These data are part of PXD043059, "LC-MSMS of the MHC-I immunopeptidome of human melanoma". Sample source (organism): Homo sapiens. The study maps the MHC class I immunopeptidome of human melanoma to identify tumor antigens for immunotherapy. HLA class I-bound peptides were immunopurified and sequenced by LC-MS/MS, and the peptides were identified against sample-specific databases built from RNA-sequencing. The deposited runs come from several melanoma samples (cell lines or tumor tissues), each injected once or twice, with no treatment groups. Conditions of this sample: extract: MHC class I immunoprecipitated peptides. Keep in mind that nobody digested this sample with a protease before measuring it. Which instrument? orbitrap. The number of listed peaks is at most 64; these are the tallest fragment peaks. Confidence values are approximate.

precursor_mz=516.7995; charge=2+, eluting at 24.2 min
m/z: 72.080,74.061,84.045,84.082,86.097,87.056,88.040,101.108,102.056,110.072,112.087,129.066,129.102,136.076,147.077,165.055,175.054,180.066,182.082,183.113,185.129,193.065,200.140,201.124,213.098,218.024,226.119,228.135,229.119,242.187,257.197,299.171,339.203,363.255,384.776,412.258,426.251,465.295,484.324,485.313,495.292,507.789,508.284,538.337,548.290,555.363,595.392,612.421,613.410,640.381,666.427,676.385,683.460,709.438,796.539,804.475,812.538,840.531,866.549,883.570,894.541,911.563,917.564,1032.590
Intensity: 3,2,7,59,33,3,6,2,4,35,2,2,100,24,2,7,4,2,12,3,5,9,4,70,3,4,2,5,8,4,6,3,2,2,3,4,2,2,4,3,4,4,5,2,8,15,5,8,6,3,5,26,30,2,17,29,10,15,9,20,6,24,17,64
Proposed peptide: DLKKKNLAC, probability 99%
PTMs: none; Formula: C44H81N13O13S; Calculated monoisotopic mass: 1031.5798 Da; Precursor mass error: +4.5 ppm; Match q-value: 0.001; Species: Homo sapiens; Measured neutral mass: 1031.584 Da; Order taken from the database: N6-L7
Peak identities:
immonium K-NH3 84.082
immonium L/I 86.097
immonium N 87.056
a1 88.040
immonium K 101.108
y2-H2O 175.054
y2 193.065
a2 201.124
b2 229.119
int NLA 299.171
b3-H2O 339.203
b7-NH3++ 412.258
int KKNL 484.324
b4 485.313
p-H2O++ 507.789
p-NH3++ 508.284
y5 548.290
b5-H2O 595.392
b5 613.410
y6 676.385
b6-H2O 709.438
y7 804.475
a7 812.538
b7 840.531
a8 883.570
b8-NH3 894.541
b8 911.563
y8 917.564
p 1032.590